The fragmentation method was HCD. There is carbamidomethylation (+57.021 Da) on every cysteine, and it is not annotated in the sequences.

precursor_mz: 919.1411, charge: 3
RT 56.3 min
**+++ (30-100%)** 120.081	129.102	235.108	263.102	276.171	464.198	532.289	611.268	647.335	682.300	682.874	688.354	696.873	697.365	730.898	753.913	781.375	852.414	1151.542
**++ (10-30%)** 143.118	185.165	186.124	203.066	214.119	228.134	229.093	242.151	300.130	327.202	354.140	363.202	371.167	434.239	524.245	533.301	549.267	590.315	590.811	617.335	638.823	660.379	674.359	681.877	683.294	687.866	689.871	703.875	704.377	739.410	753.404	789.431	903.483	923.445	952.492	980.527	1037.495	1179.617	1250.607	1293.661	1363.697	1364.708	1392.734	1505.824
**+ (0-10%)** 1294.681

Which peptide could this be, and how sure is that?
DFLRKEYGGLNVLVNNAAVAFKSDD, secure, 99%

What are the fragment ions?
immonium F = 120.08 | NV-CO internal = 186.12 | SD internal = 203.07 | NV internal = 214.12 | LN internal = 228.13 | NN internal = 229.09 | a2+ = 235.11 | AAV internal = 242.15 | b2+ = 263.10 | FK internal = 276.17 | NNA internal = 300.13 | LNV internal = 327.20 | FKS internal = 363.20 | NNAA internal = 371.17 | AFKS internal = 434.24 | y4+ = 464.20 | b4+ = 532.29 | b10++ = 590.32 | b10++ isotope = 590.81 | y5+ = 611.27 | b11-NH3++ = 638.82 | b11++ = 647.34 | b5+ = 660.38 | y6+ = 682.30 | b12-H2O++ = 687.87 | b12-NH3++ = 688.35 | b12++ = 696.87 | b13++ = 753.40 | b13++ isotope = 753.91 | y7+ = 781.38 | b6+ = 789.43 | y8+ = 852.41 | y9+ = 923.45 | b7+ = 952.49 | y10+ = 1037.50 | y11+ = 1151.54 | b10+ = 1179.62 | y12+ = 1250.61 | b11+ = 1293.66 | y13+ = 1363.70 | y13+ isotope = 1364.71 | b12+ = 1392.73 | b13+ = 1505.82

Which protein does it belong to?
Carbonyl reductase [NADPH] 3 (CBR3, O75828), residues 75 to 99.

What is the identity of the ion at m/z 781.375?
At m/z 781.375 the ion is y7+, which denotes the last 7 residues (VAFKSDD), charge 1+.

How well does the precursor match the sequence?
The m/z calculates to 919.1398, so the error is +1.4 ppm.

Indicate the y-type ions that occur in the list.
y4, y5, y6, y7, y8, y9, y10, y11, y12 and y13.